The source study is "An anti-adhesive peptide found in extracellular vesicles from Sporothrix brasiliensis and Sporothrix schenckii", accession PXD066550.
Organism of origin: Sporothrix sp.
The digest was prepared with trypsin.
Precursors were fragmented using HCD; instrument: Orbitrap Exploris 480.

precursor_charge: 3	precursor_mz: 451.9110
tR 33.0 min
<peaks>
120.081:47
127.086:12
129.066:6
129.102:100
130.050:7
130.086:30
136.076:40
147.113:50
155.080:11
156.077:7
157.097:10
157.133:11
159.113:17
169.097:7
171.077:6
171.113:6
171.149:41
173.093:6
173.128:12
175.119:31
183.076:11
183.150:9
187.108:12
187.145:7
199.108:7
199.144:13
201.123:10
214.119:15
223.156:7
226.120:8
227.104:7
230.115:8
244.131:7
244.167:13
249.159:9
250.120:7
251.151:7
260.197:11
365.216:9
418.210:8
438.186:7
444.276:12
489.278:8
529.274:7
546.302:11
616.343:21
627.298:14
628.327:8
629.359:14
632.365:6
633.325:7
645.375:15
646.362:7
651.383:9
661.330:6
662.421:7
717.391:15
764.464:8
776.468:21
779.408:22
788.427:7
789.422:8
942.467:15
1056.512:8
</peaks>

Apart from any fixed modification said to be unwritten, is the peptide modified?
No, nothing to report.

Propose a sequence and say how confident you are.
- VVVNYYSRPEK | 0.99

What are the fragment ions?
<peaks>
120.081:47 [?]
127.086:12 [?]
129.066:6 [?]
129.102:100 [y1-H2O]
130.050:7 [?]
130.086:30 [y1-NH3]
136.076:40 [immonium Y]
147.113:50 [y1]
155.080:11 [?]
156.077:7 [?]
157.097:10 [?]
157.133:11 [?]
159.113:17 [?]
169.097:7 [?]
171.077:6 [?]
171.113:6 [?]
171.149:41 [a2]
173.093:6 [?]
173.128:12 [?]
175.119:31 [?]
183.076:11 [?]
183.150:9 [?]
187.108:12 [y3(2+)]
187.145:7 [?]
199.108:7 [?]
199.144:13 [b2]
201.123:10 [?]
214.119:15 [?]
223.156:7 [?]
226.120:8 [?]
227.104:7 [?]
230.115:8 [?]
244.131:7 [?]
244.167:13 [?]
249.159:9 [?]
250.120:7 [?]
251.151:7 [?]
260.197:11 [?]
365.216:9 [?]
418.210:8 [?]
438.186:7 [?]
444.276:12 [?]
489.278:8 [?]
529.274:7 [?]
546.302:11 [?]
616.343:21 [y5]
627.298:14 [?]
628.327:8 [?]
629.359:14 [?]
632.365:6 [?]
633.325:7 [?]
645.375:15 [?]
646.362:7 [?]
651.383:9 [?]
661.330:6 [?]
662.421:7 [?]
717.391:15 [?]
764.464:8 [?]
776.468:21 [?]
779.408:22 [y6]
788.427:7 [?]
789.422:8 [?]
942.467:15 [y7]
1056.512:8 [y8]
</peaks>

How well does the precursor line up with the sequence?
m/z (calc) = 451.9102; error = +1.7 ppm.

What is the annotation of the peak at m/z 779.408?
m/z 779.408 represents y6, namely the last 6 residues (YSRPEK), charge 1+.

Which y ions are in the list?
y1, y3, y5, y6, y7 and y8.